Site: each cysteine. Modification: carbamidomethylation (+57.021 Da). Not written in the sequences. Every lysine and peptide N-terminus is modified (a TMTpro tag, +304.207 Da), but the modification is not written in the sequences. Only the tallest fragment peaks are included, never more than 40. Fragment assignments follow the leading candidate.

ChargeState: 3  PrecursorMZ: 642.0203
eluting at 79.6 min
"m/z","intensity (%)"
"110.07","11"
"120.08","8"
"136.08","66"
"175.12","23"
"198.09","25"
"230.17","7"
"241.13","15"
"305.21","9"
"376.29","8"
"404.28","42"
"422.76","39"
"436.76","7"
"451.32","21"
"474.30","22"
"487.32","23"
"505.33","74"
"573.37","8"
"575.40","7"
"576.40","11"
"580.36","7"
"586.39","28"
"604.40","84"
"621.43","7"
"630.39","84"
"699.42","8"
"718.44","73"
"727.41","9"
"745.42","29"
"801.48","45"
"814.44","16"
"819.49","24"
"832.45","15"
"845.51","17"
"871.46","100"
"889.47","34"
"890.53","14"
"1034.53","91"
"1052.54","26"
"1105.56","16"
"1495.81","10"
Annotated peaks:
  175.12 y1 +R
  474.30 y4 +SVL
  573.37 y5 +V
  630.39 y6 +G
  727.41 y7 +N(-nh3)
  814.44 y8 +S
  871.46 y9 +G
  1034.53 y10 +Y
  1105.56 y11 +A
  404.28 b1 +V
  505.33 b2 +T
  604.40 b3 +V
  718.44 b4 +N
  819.49 b5 +T
  890.53 b6 +A
  487.32 b2-H2O
  586.39 b3-H2O
  801.48 b5-H2O
  376.29 a1
  576.40 a3
  136.08 immonium Y
  305.21 tag ion
Proposed sequence: VTVNTAYGSN(-nh3)GVSVLR
Assignment confidence: 75%
Close rivals: other (prob. 25%)
Precursor neutral mass: 1923.039 Da

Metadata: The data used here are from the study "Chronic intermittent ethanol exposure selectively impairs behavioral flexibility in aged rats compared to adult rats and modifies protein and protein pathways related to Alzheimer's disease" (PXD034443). The sample analysed here came from Rattus norvegicus. Sample conditions: material: hippocampus; time: young adult (8 weeks old at start); tmt mix: ethanol gavage and water gavage rats; fraction: 3. The digesting enzyme was trypsin. For these measurements the instrument was Q Exactive HF.